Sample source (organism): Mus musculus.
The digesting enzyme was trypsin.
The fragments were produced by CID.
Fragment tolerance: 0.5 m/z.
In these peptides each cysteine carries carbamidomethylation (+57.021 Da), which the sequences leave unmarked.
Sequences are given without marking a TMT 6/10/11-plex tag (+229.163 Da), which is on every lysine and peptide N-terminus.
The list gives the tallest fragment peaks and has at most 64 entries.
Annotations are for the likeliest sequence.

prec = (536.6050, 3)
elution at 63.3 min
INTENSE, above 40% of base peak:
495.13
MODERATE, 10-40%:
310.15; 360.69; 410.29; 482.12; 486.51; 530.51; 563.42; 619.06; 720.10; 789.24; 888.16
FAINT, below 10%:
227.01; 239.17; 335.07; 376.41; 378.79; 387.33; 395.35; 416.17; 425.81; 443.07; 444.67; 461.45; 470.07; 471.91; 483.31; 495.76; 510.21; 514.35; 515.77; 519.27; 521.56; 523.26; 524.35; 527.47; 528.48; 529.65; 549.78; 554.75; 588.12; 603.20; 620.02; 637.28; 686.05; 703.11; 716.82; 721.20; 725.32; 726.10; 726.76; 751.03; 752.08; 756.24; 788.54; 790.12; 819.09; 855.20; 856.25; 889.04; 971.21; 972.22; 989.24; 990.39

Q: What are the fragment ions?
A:
ion	m/z
y2 +CR	335.07
y3 +F	482.12
y4 +H	619.06
y4(2+)	310.15
y5 +T	720.10
y5(2+)	360.69
y6 +V	819.09
y6(2+)	410.29
y8(2+) +PE	523.26
b1 +W	416.17
b4 +FPE	789.24
b5 +V	888.16
b6 +T	989.24
b6(2+)	495.13
b7(2+) +H	563.42
b8(2+) +F	637.28
b6-18(2+) or b6-17(2+)	486.51
precursor-18(3+)	530.51
y3 iso1	483.31
y4 iso1	620.02
y5 iso1	721.20
b4 iso1	790.12
b5 iso1	889.04
b6 iso1	990.39

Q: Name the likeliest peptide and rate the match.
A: WFPEVTHFCR - 0.99

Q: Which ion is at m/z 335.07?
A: m/z 335.07 is y2: the last 2 residues (CR), charge 1+.

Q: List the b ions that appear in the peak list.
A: b1, b4, b5, b6, b7 and b8.

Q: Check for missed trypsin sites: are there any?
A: None.